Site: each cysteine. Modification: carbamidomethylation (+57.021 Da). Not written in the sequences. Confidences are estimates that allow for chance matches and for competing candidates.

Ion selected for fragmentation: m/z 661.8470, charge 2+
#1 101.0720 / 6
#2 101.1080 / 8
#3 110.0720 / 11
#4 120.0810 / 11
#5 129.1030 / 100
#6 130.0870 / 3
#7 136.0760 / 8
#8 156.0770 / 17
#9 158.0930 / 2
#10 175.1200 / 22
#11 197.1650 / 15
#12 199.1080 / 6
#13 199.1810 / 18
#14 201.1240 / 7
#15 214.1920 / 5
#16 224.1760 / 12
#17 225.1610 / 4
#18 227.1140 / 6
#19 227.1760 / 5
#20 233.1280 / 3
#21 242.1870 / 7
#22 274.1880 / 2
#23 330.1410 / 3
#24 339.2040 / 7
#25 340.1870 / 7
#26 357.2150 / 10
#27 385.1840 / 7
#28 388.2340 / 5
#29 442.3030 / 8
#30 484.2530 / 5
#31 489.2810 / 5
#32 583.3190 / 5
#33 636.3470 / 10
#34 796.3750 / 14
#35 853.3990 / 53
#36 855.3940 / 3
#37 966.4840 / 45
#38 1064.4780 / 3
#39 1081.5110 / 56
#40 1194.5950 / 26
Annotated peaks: y1 = 175.1200, y2 = 274.1880, y3 = 388.2340, y4 = 489.2810, y5 = 636.3470, y6 = 796.3750, y7 = 853.3990, y8 = 966.4840, y9 = 1081.5110, y10 = 1194.5950, b2 = 242.1870, b3 = 357.2150, y1-NH3 = 158.0930, y9-NH3 = 1064.4780, b2-H2O = 224.1760, b2-NH3 = 225.1610, b3-H2O = 339.2040, b3-NH3 = 340.1870, a1 = 101.1080, a2 = 214.1920, immonium F = 120.0810
Proposed sequence: KLDLGCFTNVR, 0.99
Mods: only the fixed ones
Precursor mass error: -1.4 ppm
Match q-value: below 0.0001
Protein's organism: Neurospora crassa

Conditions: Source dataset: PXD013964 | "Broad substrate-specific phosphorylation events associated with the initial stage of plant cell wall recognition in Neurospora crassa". The biological source of the sample is Neurospora crassa. Recorded for this sample: strain: FGSC 2489; genotype: wild type; medium: Vogel's salts, pre-grown on 2% sucrose; treatment: cellobiose; dose: 0.5%; time: 2 minute. The sample was digested using trypsin. Source instrument: Q Exactive.